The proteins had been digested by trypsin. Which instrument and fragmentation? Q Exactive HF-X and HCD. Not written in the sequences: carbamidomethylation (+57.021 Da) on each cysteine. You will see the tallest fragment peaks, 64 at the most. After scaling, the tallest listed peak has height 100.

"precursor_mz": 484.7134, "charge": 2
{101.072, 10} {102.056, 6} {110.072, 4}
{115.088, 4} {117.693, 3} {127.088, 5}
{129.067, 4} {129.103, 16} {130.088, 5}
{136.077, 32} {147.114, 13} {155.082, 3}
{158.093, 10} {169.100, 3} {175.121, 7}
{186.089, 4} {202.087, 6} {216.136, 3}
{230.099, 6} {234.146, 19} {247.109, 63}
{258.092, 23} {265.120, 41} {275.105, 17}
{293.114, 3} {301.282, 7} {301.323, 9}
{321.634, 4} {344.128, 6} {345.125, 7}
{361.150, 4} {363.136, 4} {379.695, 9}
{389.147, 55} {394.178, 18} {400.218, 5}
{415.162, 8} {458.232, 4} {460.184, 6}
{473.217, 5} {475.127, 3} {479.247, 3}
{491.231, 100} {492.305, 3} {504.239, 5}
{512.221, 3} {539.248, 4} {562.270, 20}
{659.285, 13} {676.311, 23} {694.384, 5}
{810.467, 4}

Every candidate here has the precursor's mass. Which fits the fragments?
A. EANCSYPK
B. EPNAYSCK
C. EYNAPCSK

EYNAPCSK, candidate C. b and y ions matched: 1 for A, 2 for B and 7 for C.

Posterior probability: 0.99
Identified fragments:
- 491.23: y4
- 389.15: b3-18
- 265.12: a2
- 136.08: Imm-Y
- 676.31: y6
- 258.09: int. PC
- 562.27: y5
- 234.15: y2
- 394.18: y3
- 275.11: b2-18
- 129.10: y1-18
- 659.29: y6-17
- 147.11: y1
- 158.09: int. NA-28
- 345.13: int. PCS
- 460.18: b4-18
- 230.10: int. PC-28
- 102.06: a1
- 130.09: y1-17
- 473.22: y4-18
- 186.09: int. NA
- 293.11: b2
- 169.10: int. AP
- 216.14: y2-18